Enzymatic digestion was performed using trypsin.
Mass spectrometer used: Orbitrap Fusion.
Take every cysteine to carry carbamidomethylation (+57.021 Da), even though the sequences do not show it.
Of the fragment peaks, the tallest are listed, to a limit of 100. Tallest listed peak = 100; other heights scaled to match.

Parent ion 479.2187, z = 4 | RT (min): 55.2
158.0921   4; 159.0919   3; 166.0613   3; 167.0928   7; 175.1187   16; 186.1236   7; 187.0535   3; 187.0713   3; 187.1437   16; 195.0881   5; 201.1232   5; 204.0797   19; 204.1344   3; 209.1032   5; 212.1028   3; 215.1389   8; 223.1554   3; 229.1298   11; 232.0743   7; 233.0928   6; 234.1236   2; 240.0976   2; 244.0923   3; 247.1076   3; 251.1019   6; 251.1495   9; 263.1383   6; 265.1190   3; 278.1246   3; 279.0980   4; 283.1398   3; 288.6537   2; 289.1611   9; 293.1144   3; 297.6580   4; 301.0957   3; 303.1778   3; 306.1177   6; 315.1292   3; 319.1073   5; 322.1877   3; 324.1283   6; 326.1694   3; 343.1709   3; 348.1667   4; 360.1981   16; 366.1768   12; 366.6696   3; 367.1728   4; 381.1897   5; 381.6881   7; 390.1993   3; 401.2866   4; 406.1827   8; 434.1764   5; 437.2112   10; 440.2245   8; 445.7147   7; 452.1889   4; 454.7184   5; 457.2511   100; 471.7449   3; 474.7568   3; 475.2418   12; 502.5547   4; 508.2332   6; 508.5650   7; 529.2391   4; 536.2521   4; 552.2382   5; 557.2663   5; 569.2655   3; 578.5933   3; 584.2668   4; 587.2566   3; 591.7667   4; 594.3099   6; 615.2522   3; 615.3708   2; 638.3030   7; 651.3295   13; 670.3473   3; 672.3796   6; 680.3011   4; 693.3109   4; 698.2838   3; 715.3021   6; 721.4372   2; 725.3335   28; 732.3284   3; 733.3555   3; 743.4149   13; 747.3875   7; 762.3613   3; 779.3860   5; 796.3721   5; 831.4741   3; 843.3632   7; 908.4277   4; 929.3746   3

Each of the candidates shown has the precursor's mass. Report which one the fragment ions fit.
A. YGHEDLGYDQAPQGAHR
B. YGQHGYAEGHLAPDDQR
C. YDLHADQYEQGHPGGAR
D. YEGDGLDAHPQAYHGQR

C, YDLHADQYEQGHPGGAR. Matched b and y ions by option: 3 for A, 4 for B, 22 for C and 6 for D.

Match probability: 0.99
Peak annotations: 158.09: y1-NH3; 167.09: internal GH-CO; 175.12: y1; 187.07: internal AD; 195.09: internal GH; 209.10: internal HA; 212.10: internal PGG; 223.16: internal LH-CO; 229.13: y5 2+; 244.09: internal DQ; 251.10: a2; 251.15: internal LH; 265.12: b4 2+; 279.10: b2; 283.14: internal PGGA; 293.11: internal YE; 297.66: y6 2+; 303.18: y3; 315.13: internal ADQ; 322.19: internal LHA; 324.13: internal HAD; 326.17: y7 2+; 343.17: y4-NH3; 360.20: y4; 366.18: internal DLH; 381.69: y8-NH3 2+; 390.20: y8 2+; 437.21: internal DLHA; 440.22: y5-NH3; 445.71: y9-H2O 2+; 452.19: internal HADQ; 454.72: y9 2+; 457.25: y5; 508.23: y14 3+; 508.57: y14 3+ M+1; 529.24: b4; 536.25: y10 2+; 584.27: y16 3+; 591.77: y11-NH3 2+; 594.31: y6; 651.33: y7; 693.31: y13 2+; 715.30: b6; 762.36: y8-NH3; 779.39: y8; 843.36: b7; 908.43: y9